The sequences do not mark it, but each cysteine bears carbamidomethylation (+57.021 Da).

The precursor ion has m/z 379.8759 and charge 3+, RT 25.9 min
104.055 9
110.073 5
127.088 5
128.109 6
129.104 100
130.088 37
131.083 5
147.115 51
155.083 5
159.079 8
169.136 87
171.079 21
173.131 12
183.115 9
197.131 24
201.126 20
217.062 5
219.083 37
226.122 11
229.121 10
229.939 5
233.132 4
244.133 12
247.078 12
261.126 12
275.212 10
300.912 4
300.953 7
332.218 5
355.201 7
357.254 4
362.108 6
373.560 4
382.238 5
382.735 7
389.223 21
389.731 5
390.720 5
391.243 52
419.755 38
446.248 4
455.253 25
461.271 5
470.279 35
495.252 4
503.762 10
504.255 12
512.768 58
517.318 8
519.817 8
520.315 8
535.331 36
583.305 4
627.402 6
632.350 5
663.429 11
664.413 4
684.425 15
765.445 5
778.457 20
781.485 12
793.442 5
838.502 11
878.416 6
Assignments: 147.115: y1, 275.212: y2, 535.331: y4, 663.429: y5, 332.218: y5++, 778.457: y6, 389.731: y6++, 455.253: y7++, 512.768: y8++, 229.121: b2, 129.104: y1-H2O, 130.088: y1-NH3, 517.318: y4-H2O, 446.248: y7-H2O++, 503.762: y8-H2O++, 504.255: y8-NH3++, 201.126: a2, 362.108: internal DMD, 389.223: internal KPY, 104.055: immonium M
Possible sequences:
* IDMDKPYKK (0.99)
Molecular formula: C51H84N12O15S; Mass error: +13.9 ppm; Explained intensity: 45%; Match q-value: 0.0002; Protein match: UvrABC system protein A (uvrA, A0AAW9JU16); Taxon: Carnobacterium maltaromaticum; Measured neutral mass: 1136.606 Da

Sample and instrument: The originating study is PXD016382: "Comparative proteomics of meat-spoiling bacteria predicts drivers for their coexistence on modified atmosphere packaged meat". Proteins were subjected to digestion with trypsin. The spectra come from Q Exactive HF-X, and fragmentation was by HCD.